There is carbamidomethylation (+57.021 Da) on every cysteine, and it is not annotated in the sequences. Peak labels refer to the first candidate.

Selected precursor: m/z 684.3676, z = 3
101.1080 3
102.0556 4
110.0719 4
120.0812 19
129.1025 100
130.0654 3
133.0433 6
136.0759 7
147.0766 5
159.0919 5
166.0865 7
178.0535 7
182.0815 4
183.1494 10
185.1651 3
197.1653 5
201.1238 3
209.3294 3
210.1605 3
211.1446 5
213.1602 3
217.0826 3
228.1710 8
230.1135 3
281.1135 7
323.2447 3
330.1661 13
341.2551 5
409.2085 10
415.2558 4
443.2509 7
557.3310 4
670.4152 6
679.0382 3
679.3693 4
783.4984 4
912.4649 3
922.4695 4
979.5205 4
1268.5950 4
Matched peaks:
y1: 166.0865
y2: 281.1135
y3: 409.2085
y10: 979.5205
y12: 1268.5950
y17²⁺: 912.4649
b2: 228.1710
b3: 341.2551
b5: 557.3310
b6: 670.4152
b7: 783.4984
b2-H2O: 210.1605
b2-NH3: 211.1446
b3-H2O: 323.2447
a1: 101.1080
int AAS: 230.1135
int ITD: 330.1661
int ITDI: 443.2509
E immonium: 102.0556
F immonium: 120.0812
C(cam) immonium: 133.0433
Putative IDs:
1) KVITDILCEGGKAASVKDF (confident)
Formula: C90H151N23O29S
Monoisotopic mass: 2050.0769 Da
Precursor mass error: +2.0 ppm
Matched intensity: 41%
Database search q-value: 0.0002

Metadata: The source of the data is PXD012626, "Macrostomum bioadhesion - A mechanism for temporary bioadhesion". This one is from Macrostomum lignano. Experimental condition: strain: DV1; material: tail tissue; extract: deglycosylated. Proteolysis: Lys-N. The instrument in this experiment was Q Exactive; ions were fragmented by HCD.